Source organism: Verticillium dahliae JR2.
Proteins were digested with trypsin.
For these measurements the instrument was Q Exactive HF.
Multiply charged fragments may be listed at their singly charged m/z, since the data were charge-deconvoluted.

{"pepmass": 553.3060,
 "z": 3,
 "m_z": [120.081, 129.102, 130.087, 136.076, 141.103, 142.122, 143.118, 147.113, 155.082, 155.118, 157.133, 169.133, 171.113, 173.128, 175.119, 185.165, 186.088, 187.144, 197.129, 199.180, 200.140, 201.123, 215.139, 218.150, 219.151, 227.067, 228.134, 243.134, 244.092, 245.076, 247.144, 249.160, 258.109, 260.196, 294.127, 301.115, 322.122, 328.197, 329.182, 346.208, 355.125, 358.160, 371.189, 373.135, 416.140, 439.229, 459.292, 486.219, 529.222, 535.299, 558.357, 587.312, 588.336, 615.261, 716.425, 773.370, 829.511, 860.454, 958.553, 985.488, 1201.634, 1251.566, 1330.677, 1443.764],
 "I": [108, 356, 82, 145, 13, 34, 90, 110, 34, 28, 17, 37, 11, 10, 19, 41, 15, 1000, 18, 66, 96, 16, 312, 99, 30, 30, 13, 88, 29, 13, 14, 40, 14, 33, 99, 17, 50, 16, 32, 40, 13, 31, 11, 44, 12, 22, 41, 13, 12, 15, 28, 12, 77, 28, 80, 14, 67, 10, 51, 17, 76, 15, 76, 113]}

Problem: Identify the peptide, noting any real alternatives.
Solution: TLIEDQELKEIQAK, confident

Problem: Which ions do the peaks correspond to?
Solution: y(1)-H2O = 129.10, y(1)-NH3 = 130.09, y(1) = 147.11, a(2) = 187.14, b(2)-H2O = 197.13, y(2)-H2O = 200.14, y(2)-NH3 = 201.12, b(2) = 215.14, y(2) = 218.15, internal-ED-H2O = 227.07, internal-IE = 243.13, internal-DQ = 244.09, internal-ED = 245.08, internal-QE = 258.11, y(3)-H2O = 328.20, y(3)-NH3 = 329.18, y(3) = 346.21, internal-EDQ-H2O = 355.13, internal-IED = 358.16, internal-QEL = 371.19, internal-EDQ = 373.14, y(4) = 459.29, internal-IEDQ = 486.22, y(9)-NH3^2+ = 535.30, y(5) = 588.34, y(6) = 716.43, y(7) = 829.51, y(8) = 958.55, y(10) = 1201.63, y(11) = 1330.68, y(12) = 1443.76

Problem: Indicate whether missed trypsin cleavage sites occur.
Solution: The peptide has 1, after K9.